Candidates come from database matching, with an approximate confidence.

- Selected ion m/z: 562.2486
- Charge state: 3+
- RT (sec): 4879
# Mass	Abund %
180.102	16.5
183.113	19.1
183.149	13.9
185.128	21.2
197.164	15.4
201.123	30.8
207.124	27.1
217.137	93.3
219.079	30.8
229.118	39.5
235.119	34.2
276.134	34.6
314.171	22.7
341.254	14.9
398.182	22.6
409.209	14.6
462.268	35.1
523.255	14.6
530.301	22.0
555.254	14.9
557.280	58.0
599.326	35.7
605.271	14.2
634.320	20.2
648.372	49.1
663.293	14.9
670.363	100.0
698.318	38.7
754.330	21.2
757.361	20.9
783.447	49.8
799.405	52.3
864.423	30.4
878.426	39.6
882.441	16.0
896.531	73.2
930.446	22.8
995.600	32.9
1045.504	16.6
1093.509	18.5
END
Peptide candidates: {"IDMSEYM[Oxidation]EAHTVSR": "75%", "IDM[Oxidation]SEYMEAHTVSR": "25%"}
Protein match: Probable chaperone protein ClpB 1 (clpB1, Q8KG79)
Protein's organism: Chlorobaculum tepidum
Labelled peaks, assuming the first:
a2: 201.12
b2: 229.12
y4: 462.27
y9-CH4SO++: 523.26
y9++: 555.25
y5: 599.33
y11++: 663.29
y6: 670.36
y7: 799.41
y8-CH4SO: 882.44
y9-CH4SO: 1045.50

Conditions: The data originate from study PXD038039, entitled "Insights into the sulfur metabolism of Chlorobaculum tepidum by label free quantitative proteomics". Organism: Chlorobaculum tepidum TLS. Conditions of this sample: material: whole cell lysate; time: 40 hours post incubation. The proteins had been digested by trypsin. Fragmented using HCD.